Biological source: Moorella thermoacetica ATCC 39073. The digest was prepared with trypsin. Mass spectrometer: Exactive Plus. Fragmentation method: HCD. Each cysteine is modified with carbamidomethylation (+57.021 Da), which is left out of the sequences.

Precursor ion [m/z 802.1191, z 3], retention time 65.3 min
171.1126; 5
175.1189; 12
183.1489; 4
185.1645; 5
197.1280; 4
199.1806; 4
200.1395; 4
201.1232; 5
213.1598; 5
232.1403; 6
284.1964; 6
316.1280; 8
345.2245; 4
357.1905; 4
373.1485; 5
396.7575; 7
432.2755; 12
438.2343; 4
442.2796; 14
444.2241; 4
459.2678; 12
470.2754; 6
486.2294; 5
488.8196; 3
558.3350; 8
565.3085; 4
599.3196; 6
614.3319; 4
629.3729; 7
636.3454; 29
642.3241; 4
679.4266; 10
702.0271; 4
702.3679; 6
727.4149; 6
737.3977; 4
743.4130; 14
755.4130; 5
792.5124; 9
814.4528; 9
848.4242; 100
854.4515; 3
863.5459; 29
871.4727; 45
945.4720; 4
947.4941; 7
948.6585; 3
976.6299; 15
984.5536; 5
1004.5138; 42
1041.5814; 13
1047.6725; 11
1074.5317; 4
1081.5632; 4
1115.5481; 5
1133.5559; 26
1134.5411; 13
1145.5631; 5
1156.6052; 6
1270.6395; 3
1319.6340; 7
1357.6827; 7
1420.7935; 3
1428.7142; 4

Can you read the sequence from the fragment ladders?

In neutral form, the 3+ precursor at m/z 802.1191 has a mass of 2403.335 Da.

For the y series, read from the C-terminus and start from water plus a proton (19.018):
y1 175.1189: +156.1011 = R
y2 232.1403: +57.0214 = G
y3 345.2245: +113.0842 = L/I
y4 459.2678: +114.0433 = N
y5 558.3350: +99.0672 = V
y6 629.3729: +71.0379 = A
y7 743.4130: +114.0401 = N
y8 814.4528: +71.0398 = A
y9 871.4727: +57.0199 = G
y10 984.5536: +113.0809 = L/I
y11 1041.5814: +57.0278 = G
y12 1156.6052: +115.0238 = D
y13 1270.6395: +114.0343 = N
y14 1357.6827: +87.0432 = S
y15 1428.7142: +71.0315 = A
From the final y ion to the whole peptide (MH+): 975.63 = residues not identified by this step

Start at 1.007 (a proton) and follow the b series from the N-terminus:
b ion 679.4266: +678.4193 = residues not identified by this step
b ion 792.5124: +113.0858 = L/I
b ion 863.5459: +71.0335 = A
b ion 976.6299: +113.0840 = L/I
b ion 1047.6725: +71.0426 = A
b ion 1420.7935: +373.1210 = residues not identified by this step

These steps get as far as [678.4193 Da]LALASNDGLGANAVNLGR, leaving the gaps open. Mass does not tell L from I, so L stands for either.

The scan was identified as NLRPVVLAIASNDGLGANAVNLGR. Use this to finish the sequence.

Gap 678.4193 -> NLRPVV (678.418)
The whole peptide comes to 2403.335 Da, against 2403.335 measured.

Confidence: 0.99
Fragment ions: y_1 = 175.12, y_2 = 232.14, y_3 = 345.22, y_4 = 459.27, y_5 = 558.34, y_6 = 629.37, y_7 = 743.41, y_8 = 814.45, y_9 = 871.47, y_10 = 984.55, y_11 = 1041.58, y_12 = 1156.61, y_13 = 1270.64, y_14 = 1357.68, y_15 = 1428.71, b_6 = 679.43, b_7 = 792.51, b_7++ = 396.76, b_8 = 863.55, b_8++ = 432.28, b_9 = 976.63, b_9++ = 488.82, b_10 = 1047.67, b_14 = 1420.79, y_9-NH3 = 854.45, a_2 = 200.14, internal GL = 171.11, internal VL-CO = 185.16, internal PV = 197.13, internal VL = 213.16, internal VLA = 284.20